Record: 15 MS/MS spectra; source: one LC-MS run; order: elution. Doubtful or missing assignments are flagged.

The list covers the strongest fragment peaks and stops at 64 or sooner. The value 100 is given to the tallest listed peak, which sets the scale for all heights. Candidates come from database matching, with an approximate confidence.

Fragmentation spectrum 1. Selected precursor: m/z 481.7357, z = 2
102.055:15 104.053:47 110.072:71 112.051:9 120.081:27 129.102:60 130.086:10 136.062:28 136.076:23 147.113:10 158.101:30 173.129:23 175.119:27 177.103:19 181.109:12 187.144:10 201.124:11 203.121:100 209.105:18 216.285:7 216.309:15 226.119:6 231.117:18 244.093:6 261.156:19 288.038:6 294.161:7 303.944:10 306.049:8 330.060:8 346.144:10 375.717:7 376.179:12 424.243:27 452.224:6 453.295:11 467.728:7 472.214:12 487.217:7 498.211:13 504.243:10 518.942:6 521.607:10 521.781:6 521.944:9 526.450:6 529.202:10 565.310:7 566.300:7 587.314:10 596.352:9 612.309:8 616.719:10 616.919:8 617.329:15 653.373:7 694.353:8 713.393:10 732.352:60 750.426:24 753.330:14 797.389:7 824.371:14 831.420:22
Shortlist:
  MVDLQN[Deamidated]NK - 0.95
PTMs: deamidation on N6; Formula: C39H67N11O15S; Precursor error: +3.1 ppm; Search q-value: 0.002
Peak assignments: y1+ +K = 147.113, y2+ +N = 261.156, y3+ +N[Deamidated] = 376.179, y4+ +Q = 504.243, y5+ +L = 617.329, y6+ +D = 732.352, y7+ +V = 831.420, b2+ +MV = 231.117, b3+ +D = 346.144, y1-H2O+ = 129.102, y1-NH3+ = 130.086, y4-NH3+ = 487.217, a2+ = 203.121, M immonium = 104.053

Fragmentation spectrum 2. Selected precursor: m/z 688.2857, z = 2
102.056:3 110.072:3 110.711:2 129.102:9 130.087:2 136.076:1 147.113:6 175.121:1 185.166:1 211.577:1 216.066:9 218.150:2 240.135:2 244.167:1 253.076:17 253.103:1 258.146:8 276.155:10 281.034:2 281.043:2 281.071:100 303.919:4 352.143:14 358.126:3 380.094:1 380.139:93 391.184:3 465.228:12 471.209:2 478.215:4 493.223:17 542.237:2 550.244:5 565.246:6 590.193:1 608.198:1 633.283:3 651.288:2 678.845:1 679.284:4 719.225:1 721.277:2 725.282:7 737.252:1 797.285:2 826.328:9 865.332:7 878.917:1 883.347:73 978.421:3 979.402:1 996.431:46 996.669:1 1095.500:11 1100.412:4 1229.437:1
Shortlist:
  C[Pyro-carbamidomethyl]HVIGTC[Carbamidomethyl]SSDEK - 0.75
  anything else - 0.25
Peak assignments: y1+ +K = 147.113, y2+ +E = 276.155, y3+ +D = 391.184, y4+ +S = 478.215, y5+ +S = 565.246, y6+ +C[Carbamidomethyl] = 725.282, y7+ +T = 826.328, y8+ +G = 883.347, y9+ +I = 996.431, y10+ +V = 1095.500, b2+ +C[Pyro-carbamidomethyl]H = 281.071, b3+ +V = 380.139, b4+ +I = 493.223, b5+ +G = 550.244, b6+ +T = 651.288, b10+ = 1100.412, y1-H2O+ = 129.102, y1-NH3+ = 130.087, y2-H2O+ = 258.146, y8-H2O+ = 865.332, y9-H2O+ = 978.421, y9-NH3+ = 979.402, b6-H2O+ = 633.283, a2+ = 253.076, a3+ = 352.143, a4+ = 465.228, precursor-H2O++ = 679.284, E immonium = 102.056, H immonium = 110.072

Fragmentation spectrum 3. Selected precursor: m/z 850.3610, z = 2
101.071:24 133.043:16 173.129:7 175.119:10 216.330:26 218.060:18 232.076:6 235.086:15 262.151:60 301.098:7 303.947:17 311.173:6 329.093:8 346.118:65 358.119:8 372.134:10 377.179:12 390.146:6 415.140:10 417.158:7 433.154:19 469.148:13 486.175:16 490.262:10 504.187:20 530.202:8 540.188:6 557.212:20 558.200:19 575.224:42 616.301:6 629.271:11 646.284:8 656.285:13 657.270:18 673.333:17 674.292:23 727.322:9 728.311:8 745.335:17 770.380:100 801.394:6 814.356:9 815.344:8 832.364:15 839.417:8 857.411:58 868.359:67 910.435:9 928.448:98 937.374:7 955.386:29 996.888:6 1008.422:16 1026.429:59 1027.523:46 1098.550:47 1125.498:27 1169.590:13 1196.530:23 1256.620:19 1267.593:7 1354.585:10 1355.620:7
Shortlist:
  C[Carbamidomethyl]GQSAAVASPGGS[Phospho]IDSR - 0.90
PTMs: carbamidomethylation on C1 and phosphorylation on S13; Formula: C63H107N22O29PS; Precursor error: +2.5 ppm; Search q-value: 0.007
Peak assignments: y1+ +R = 175.119, y2+ +S = 262.151, y3+ +D = 377.179, y4+ +I = 490.262, y5+ +S[Phospho] = 657.270, y8+ +PGG = 868.359, y9+ +S = 955.386, y10+ +A = 1026.429, y11+ +V = 1125.498, y12+ +A = 1196.530, y14+ +SA = 1354.585, b2+ +C[Carbamidomethyl]G = 218.060, b3+ +Q = 346.118, b4+ +S = 433.154, b5+ +A = 504.187, b6+ +A = 575.224, b7+ +V = 674.292, b8+ +A = 745.335, b9+ +S = 832.364, y6-H3PO4+ = 616.301, y7-H3PO4+ = 673.333, y8-H3PO4+ = 770.380, y9-H3PO4+ = 857.411, y9-H2O+ = 937.374, y10-H3PO4+ = 928.448, y10-H2O+ = 1008.422, y11-H3PO4+ = 1027.523, y12-H3PO4+ = 1098.550, y13-H3PO4+ = 1169.590, y14-H3PO4+ = 1256.620, b3-NH3+ = 329.093, b4-H2O+ = 415.140, b5-H2O+ = 486.175, b6-H2O+ = 557.212, b6-NH3+ = 558.200, b7-H2O+ = 656.285, b8-H2O+ = 727.322, b8-NH3+ = 728.311, b9-H2O+ = 814.356, b9-NH3+ = 815.344, a1+ = 133.043, Q immonium = 101.071

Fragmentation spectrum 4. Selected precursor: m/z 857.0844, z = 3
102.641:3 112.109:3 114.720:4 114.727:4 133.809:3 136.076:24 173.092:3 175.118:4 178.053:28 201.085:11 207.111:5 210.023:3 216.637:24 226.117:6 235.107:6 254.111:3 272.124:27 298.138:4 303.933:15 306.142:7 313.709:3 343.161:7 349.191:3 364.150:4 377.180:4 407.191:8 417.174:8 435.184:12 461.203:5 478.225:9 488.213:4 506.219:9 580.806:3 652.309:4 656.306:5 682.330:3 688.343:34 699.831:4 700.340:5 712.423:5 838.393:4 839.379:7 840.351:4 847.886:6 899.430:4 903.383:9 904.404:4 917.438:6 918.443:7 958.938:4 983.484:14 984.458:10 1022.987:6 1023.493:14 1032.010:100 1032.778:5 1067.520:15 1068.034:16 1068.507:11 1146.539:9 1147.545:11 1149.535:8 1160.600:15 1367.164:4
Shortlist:
  EAAYAPPASGNQNHPGMYPVSGPKK picked at isotope +1 - 0.90
PTMs: none; Formula: C113H170N32O35S; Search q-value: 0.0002
Peak assignments: y7+ = 712.423, y11+ = 1160.600, y11++ = 580.806, y17++ = 899.430, y19++ +PA = 983.484, y20++ +P = 1032.010, y21++ +A = 1067.520, b2+ +EA = 201.085, b3+ +A = 272.124, b4+ +Y = 435.184, b5+ +A = 506.219, y20-H2O++ = 1022.987, y20-NH3++ = 1023.493, b3-H2O+ = 254.111, b4-H2O+ = 417.174, b5-H2O+ = 488.213, a2+ = 173.092, a4+ = 407.191, a5+ = 478.225, int(AY-CO) = 207.111, int(AY) = 235.107, int(AAY) = 306.142, int(AAYA) = 377.180, Y immonium = 136.076

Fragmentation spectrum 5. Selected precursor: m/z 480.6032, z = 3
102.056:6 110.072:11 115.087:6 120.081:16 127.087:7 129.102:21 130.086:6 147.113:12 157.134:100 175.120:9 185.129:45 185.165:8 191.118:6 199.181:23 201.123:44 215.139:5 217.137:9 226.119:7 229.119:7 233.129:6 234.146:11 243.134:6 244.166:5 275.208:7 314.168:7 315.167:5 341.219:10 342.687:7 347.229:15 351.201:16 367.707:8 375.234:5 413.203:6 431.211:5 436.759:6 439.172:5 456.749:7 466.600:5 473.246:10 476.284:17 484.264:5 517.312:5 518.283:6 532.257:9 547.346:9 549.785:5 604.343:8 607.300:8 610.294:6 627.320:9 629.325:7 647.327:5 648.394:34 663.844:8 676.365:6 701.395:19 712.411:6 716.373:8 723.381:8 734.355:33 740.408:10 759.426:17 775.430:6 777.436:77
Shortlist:
  TIKNPEEAKSPPK picked at isotope +1 - 0.45
  anything else - 0.55
Peak assignments: y1+ +K = 147.113, y2+ +P = 244.166, y3+ +P = 341.219, b2+ +TI = 215.139, y1-H2O+ = 129.102, y1-NH3+ = 130.086, E immonium = 102.056

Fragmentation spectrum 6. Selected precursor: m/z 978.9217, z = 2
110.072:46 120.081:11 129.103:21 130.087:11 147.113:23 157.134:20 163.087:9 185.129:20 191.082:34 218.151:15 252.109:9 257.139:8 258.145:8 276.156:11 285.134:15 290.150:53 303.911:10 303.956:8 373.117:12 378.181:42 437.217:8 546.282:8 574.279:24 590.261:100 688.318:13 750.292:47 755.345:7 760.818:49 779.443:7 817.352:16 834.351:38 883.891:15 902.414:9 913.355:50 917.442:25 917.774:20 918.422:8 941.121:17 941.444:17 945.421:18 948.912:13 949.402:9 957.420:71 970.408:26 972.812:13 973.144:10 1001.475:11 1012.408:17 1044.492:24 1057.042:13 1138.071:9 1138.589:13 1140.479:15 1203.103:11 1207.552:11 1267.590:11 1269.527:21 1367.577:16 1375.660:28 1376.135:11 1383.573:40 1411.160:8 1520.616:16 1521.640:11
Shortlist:
  [Carbamyl]-FVFHNEQVYC[Carbamidomethyl]PDC[Carbamidomethyl]AK - 0.85
  anything else - 0.15
PTMs: carbamylation on the N-terminus, carbamidomethylation on C10 and carbamidomethylation on C13; Formula: C86H121N23O26S2; Precursor error: -0.3 ppm; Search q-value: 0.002
Peak assignments: y1+ +K = 147.113, y2+ +A = 218.151, y3+ +C[Carbamidomethyl] = 378.181, y5+ +PD = 590.261, y6+ +C[Carbamidomethyl] = 750.292, y7+ +Y = 913.355, y9+ +QV = 1140.479, y10+ +E = 1269.527, y11+ +N = 1383.573, y12+ +H = 1520.616, y12++ = 760.818, y13++ +F = 834.351, y14++ +V = 883.891, b1+ +[Carbamyl]-F = 191.082, b2+ +V = 290.150, b3+ +F = 437.217, b4+ +H = 574.279, b5+ +N = 688.318, b7+ +EQ = 945.421, b8+ +V = 1044.492, b9+ +Y = 1207.552, b10+ +C[Carbamidomethyl] = 1367.577, y1-H2O+ = 129.103, y1-NH3+ = 130.087, a1+ = 163.087, a4+ = 546.282, precursor-NH3++ = 970.408, int(HN) = 252.109, int(FH-CO) = 257.139, int(FH) = 285.134, int(C[Carbamidomethyl]PD) = 373.117, H immonium = 110.072, F immonium = 120.081

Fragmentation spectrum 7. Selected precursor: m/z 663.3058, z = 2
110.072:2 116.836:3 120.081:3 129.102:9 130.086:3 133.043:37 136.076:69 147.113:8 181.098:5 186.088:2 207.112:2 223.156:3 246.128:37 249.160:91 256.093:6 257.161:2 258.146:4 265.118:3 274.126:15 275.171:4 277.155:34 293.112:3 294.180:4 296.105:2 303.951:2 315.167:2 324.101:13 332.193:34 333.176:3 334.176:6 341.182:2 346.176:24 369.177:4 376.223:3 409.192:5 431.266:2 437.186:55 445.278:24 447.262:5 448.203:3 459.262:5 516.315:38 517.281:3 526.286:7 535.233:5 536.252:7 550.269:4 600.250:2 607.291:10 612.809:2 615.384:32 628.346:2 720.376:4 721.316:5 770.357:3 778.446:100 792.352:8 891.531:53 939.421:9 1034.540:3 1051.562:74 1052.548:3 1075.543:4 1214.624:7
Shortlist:
  DGTLFAWSN[Deamidated]GEK - 0.90
PTMs: deamidation on N9; Formula: C59H84N14O21; Precursor error: +2.6 ppm; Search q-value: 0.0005
Peak assignments: y1+ +K = 147.113, y3+ +GE = 333.176, y4+ +N[Deamidated] = 448.203, y5+ +S = 535.233, y6+ +W = 721.316, y7+ +A = 792.352, y8+ +F = 939.421, y1-H2O+ = 129.102, y1-NH3+ = 130.086, y2-H2O+ = 258.146, y3-H2O+ = 315.167, b3-H2O+ = 256.093, b4-H2O+ = 369.177, F immonium = 120.081

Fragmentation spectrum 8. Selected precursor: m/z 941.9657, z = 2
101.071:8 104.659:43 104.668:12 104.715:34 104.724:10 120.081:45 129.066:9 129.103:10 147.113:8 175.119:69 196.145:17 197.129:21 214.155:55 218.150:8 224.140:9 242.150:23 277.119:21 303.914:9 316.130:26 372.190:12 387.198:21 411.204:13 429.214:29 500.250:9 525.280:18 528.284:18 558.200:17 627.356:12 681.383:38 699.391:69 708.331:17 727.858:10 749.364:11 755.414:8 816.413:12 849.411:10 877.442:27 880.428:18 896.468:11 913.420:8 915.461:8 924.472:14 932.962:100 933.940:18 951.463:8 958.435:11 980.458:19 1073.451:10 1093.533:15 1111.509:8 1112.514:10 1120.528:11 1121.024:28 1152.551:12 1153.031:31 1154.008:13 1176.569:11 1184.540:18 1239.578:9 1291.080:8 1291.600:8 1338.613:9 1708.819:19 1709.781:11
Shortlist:
  EWIVVQC[Carbamidomethyl]GPDVGRPDR - 0.99
PTMs: carbamidomethylation on C7; Formula: C81H127N25O25S; Precursor error: +0.7 ppm; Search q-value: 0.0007; Peptide ends: one end was not made by the enzyme
Peak assignments: y1+ +R = 175.119, y3+ +PD = 387.198, y6+ +VGR = 699.391, y13++ = 727.858, y15++ +WI = 877.442, b2+ +EW = 316.130, b3+ +I = 429.214, b4+ +V = 528.284, b5+ +V = 627.356, b6+ +Q = 755.414, b10+ = 1184.540, b15+ = 1708.819, y4-H2O+ = 525.280, y6-H2O+ = 681.383, y9-NH3+ = 951.463, y10-NH3+ = 1111.509, y11-NH3+ = 1239.578, y12-NH3+ = 1338.613, b3-H2O+ = 411.204, precursor-H2O++ = 932.962, Q immonium = 101.071, y10-NH3+ isotope = 1112.514

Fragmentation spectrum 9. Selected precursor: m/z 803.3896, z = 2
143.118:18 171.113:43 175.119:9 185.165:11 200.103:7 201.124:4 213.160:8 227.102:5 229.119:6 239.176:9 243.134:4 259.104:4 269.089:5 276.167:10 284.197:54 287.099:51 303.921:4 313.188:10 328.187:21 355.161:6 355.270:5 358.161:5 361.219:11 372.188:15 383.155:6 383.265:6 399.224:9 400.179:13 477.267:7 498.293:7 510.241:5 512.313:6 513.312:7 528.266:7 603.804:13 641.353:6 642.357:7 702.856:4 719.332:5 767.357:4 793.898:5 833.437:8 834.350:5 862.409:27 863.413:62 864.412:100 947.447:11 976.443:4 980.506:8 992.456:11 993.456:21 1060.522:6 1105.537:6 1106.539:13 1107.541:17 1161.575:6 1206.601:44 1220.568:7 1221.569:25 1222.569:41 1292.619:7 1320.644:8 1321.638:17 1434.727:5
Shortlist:
  N[Deamidated]GNLPEFGDAIATASK - 0.55
  NGN[Deamidated]LPEFGDAIATASK - 0.35
Peak assignments for the first candidate: y5+ = 477.267, y9+ = 833.437, y10+ +F = 980.506, y12+ +PE = 1206.601, y12++ = 603.804, b3+ +N[Deamidated]GN = 287.099, b4+ +L = 400.179, b3-H2O+ = 269.089, b4-NH3+ = 383.155, a3+ = 259.104, a4+ = 372.188

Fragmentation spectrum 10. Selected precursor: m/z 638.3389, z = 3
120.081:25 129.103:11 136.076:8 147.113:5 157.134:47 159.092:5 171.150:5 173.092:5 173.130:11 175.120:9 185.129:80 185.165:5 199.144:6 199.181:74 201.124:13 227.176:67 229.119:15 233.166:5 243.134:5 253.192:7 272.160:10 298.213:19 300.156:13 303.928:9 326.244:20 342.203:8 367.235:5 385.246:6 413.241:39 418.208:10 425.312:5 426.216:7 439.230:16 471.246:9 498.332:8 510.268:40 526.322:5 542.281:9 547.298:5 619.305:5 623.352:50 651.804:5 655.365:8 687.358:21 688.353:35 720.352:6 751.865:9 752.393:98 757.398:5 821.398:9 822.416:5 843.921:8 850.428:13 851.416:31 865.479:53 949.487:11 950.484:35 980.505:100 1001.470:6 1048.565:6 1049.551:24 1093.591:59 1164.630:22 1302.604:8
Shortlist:
  LIALSIDSVEDHLAW[Oxidation]SK - 0.70
  anything else - 0.30
Peak assignments: y1+ +K = 147.113, y6+ = 757.398, y8+ +ED = 1001.470, y11+ +DSV = 1302.604, y11++ = 651.804, y13++ +SI = 751.865, y15++ +AL = 843.921, b2+ +LI = 227.176, b3+ +A = 298.213, b5+ +LS = 498.332, y1-H2O+ = 129.103, y3-H2O+ = 418.208, a2+ = 199.181, W immonium = 159.092

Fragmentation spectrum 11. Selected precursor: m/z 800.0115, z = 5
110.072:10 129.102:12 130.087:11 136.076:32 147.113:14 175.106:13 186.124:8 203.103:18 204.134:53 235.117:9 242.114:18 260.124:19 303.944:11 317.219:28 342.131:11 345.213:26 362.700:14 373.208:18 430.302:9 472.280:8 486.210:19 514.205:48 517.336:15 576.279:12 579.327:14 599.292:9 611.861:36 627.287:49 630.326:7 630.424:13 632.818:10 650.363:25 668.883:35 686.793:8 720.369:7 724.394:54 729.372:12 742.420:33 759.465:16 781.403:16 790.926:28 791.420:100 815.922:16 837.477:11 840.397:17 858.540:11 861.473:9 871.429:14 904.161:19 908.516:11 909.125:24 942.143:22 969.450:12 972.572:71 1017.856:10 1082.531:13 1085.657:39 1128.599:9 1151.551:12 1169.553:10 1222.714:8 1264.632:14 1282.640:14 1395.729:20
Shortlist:
  LC[Carbamidomethyl]PHPLLRPPASAAPQAILC[Carbamidomethyl]HPALQPDEYMAYLQR picked at isotope +1 - 0.35
  anything else - 0.65
Peak assignments: y4+ = 579.327, y5+ +A = 650.363, y6+ +M = 781.403, b24+++ = 861.473, b25+++ +Q = 904.161, b28+++ +PDE = 1017.856, b26-NH3++ = 1395.729, H immonium = 110.072, Y immonium = 136.076

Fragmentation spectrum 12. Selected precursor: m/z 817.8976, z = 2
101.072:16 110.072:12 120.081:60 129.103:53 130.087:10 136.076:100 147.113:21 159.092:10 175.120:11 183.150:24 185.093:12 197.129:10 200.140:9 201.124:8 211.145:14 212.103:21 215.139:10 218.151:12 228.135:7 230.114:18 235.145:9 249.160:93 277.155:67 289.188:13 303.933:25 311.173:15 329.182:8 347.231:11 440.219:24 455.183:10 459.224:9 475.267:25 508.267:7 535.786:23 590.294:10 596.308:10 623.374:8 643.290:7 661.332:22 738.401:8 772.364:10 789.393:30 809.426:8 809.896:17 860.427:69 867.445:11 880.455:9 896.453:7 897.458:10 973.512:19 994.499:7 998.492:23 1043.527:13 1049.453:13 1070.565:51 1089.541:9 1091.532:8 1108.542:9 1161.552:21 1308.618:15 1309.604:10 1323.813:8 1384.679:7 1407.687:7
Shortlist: not identified

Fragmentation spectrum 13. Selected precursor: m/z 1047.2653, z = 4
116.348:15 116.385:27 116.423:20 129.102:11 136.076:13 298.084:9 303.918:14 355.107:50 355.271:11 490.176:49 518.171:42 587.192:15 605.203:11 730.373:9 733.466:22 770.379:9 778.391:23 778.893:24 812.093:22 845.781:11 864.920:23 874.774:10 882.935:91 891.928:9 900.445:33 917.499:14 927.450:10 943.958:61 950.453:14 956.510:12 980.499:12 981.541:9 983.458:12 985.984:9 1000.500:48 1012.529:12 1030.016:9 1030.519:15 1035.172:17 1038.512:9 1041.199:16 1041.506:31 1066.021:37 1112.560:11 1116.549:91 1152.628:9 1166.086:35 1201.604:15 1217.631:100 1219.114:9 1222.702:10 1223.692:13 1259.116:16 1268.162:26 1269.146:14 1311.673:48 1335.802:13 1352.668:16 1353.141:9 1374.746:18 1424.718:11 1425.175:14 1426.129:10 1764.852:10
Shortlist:
  GEQGLLKTEPVAEEGEDAVTMLSAPEALTEEEQEELRR picked at isotope +2 - 0.90
PTMs: none; Formula: C175H287N47O69S; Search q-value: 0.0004
Peak assignments: y14++ = 864.920, y15++ +A = 900.445, y16++ +S = 943.958, y17++ +L = 1000.500, y18++ +M = 1066.021, y19++ +T = 1116.549, y20++ +V = 1166.086, y21++ +A = 1201.604, y22++ +D = 1259.116, b9+ = 956.510, b11+ +PV = 1152.628, b17++ = 891.928, b18++ +A = 927.450, b17-H2O+ = 1764.852, b28-H2O++ = 1424.718, int(LLK) = 355.271

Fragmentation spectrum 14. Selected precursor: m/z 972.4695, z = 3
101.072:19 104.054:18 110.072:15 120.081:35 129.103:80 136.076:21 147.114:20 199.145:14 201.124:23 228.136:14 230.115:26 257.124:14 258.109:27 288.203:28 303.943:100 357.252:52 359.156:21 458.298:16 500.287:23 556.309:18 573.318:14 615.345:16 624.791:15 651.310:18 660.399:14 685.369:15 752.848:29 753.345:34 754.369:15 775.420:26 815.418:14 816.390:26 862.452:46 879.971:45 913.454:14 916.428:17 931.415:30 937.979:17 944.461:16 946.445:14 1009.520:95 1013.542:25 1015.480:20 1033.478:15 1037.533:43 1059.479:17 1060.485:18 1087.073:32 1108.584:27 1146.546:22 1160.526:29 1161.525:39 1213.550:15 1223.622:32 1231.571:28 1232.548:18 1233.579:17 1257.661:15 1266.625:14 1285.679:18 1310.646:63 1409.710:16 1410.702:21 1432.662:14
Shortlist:
  DLKAQMQEAMTQEVSDVFSDTTTPIK picked at isotope +2 - 0.98
PTMs: none; Formula: C123H201N31O46S2; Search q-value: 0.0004
Peak assignments: y1+ +K = 147.114, y3+ +PI = 357.252, y4+ +T = 458.298, y6+ +TT = 660.399, y7+ +D = 775.420, y8+ +S = 862.452, y9+ +F = 1009.520, y10+ +V = 1108.584, y11+ +D = 1223.622, y12+ +S = 1310.646, y13+ +V = 1409.710, b5+ = 556.309, b7+ +MQ = 815.418, b8+ +E = 944.461, b9+ +A = 1015.480, b10+ +M = 1146.546, b13++ +TQE = 752.848, y1-H2O+ = 129.103, a2+ = 201.124, int(TQE) = 359.156, Q immonium = 101.072, M immonium = 104.054, F immonium = 120.081, b13++ isotope = 753.345, y13+ isotope = 1410.702

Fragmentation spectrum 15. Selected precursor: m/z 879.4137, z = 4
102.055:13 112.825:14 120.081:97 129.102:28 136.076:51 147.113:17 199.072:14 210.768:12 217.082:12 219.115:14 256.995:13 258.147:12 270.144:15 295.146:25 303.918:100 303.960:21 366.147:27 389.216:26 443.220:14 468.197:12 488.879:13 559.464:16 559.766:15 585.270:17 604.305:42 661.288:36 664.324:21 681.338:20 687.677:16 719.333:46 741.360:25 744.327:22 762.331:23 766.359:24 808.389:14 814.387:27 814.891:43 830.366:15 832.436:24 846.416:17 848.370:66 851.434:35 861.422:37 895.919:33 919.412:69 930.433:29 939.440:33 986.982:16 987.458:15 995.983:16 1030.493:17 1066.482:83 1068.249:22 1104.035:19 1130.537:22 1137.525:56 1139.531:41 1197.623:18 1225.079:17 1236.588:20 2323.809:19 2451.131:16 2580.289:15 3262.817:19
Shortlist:
  GEYC[Carbamidomethyl]KKEEETLLFYSLSEAVAFAEDSQNQK picked at isotope +1 - 0.99
PTMs: carbamidomethylation on C4; Formula: C154H233N37O55S; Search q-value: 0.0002
Peak assignments: y1+ +K = 147.113, y3+ +NQ = 389.216, y5+ +SQ = 604.305, y6+ +D = 719.333, y7+ +E = 848.370, y8+ +A = 919.412, y9+ +F = 1066.482, y10+ +A = 1137.525, y11+ +V = 1236.588, b6+ = 766.359, b13++ = 814.387, b14++ +Y = 895.919, b15++ +S = 939.440, b16++ +L = 995.983, b16+++ = 664.324, b19++ +SEA = 1139.531, y1-H2O+ = 129.102, y2-NH3+ = 258.147, y7-H2O+ = 830.366, b15-H2O++ = 930.433, b16-H2O++ = 986.982, b16-NH3++ = 987.458, b17-H2O++ = 1030.493, b19-H2O++ = 1130.537, int(SE-H2O) = 199.072, int(SE) = 217.082, int(AF) = 219.115, E immonium = 102.055, F immonium = 120.081, Y immonium = 136.076, b13++ isotope = 814.891

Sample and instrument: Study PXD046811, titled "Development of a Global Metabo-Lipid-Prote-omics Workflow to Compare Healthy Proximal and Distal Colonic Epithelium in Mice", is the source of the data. The sample comes from Mus musculus. Experimental condition: genotype: wild type; health: healthy. enzyme=trypsin. Instrument and fragmentation method: Q Exactive HF-X, HCD.